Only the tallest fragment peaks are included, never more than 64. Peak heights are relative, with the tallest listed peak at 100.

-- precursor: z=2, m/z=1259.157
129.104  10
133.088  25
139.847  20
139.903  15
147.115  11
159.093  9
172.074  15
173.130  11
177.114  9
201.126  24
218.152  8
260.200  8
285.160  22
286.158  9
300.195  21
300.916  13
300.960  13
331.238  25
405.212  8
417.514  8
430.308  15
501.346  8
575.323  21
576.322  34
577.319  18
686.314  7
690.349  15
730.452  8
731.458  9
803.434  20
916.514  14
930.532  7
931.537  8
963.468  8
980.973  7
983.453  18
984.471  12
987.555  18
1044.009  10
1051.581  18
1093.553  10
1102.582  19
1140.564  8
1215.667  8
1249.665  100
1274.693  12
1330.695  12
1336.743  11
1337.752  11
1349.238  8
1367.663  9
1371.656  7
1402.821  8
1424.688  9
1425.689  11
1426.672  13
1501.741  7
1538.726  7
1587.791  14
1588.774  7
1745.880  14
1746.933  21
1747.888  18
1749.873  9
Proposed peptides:
1) VIMNASRGNLMDIDAIIDGLNSGK [very likely, 90%]
Modifications: none | Calculated mass: 2516.2727 Da | Backbone bonds with an ion: 11 of 23 | Cleavage: one end was not made by the enzyme | Order not fixed by the main ion series: V1-R7, G8-M11, G19-L20, N21-G23
Interpreted peaks: 129.10 is y1-H2O | 147.12 is y1 | 405.21 is y4 | 575.32 is y6 | 690.35 is y7 | 803.43 is y8 | 916.51 is y9 | 963.47 is b18-NH3++ | 987.56 is y10 | 1102.58 is y11 | 1215.67 is y12 | 1330.70 is y13 | 1745.88 is y17

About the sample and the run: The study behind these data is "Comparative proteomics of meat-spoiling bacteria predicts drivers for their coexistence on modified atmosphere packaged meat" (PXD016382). Sample conditions: material: bacterial cells; medium: meat simulation medium; time: exponential growth phase. Enzyme: trypsin. Mass spectrometer: Q Exactive HF-X. Fragmentation method: HCD.